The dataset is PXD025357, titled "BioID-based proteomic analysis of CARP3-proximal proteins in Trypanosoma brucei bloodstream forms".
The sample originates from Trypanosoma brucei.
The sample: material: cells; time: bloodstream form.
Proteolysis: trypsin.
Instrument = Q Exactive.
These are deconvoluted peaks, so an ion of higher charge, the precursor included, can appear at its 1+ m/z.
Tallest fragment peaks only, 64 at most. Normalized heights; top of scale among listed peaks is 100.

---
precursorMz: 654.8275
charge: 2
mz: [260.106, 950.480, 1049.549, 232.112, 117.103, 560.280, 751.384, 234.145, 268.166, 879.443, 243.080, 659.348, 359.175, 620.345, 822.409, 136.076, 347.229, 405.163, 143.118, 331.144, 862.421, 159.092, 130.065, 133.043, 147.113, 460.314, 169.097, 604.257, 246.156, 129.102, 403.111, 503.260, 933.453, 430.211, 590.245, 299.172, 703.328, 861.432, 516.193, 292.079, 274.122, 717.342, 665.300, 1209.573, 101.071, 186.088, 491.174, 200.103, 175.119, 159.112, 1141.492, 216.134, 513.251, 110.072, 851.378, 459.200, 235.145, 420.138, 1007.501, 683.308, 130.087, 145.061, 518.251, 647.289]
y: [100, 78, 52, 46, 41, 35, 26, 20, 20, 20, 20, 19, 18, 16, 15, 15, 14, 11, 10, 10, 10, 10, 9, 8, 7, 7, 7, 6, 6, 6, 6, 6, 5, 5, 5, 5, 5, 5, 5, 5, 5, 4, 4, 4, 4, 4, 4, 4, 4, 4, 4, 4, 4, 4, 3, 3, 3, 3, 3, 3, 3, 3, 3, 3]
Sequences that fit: {"VC(+57.02)VAQMC(+57.02)IISK": 0.99}
Formula: C54H97N15O16S3
Theoretical neutral mass: 1307.6400 Da
Precursor error: +0.4 ppm
Intensity explained: 63%
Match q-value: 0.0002
Measured neutral mass: 1307.640 Da
Residues whose order the peaks leave open: none
Interpreted peaks:
101.071	Imm-Q
129.102	y_1-H2O
130.087	y_1-NH3
133.043	Imm-C(cam)
147.113	y_1
200.103	int AQ
216.134	y_2-H2O
232.112	a_2
234.145	y_2
260.106	b_2
274.122	int C(+57.02)I
292.079	int MC(+57.02)
299.172	int VAQ
331.144	int C(+57.02)VA
347.229	y_3
359.175	b_3
405.163	int MC(+57.02)I
420.138	int QMC(+57.02)
430.211	b_4
459.200	int C(+57.02)VAQ
460.314	y_4
491.174	int AQMC(+57.02)
620.345	y_5
751.384	y_6
861.432	y_7-H2O
862.421	y_7-NH3
879.443	y_7
933.453	y_8-NH3
950.480	y_8
1049.549	y_9
1209.573	y_10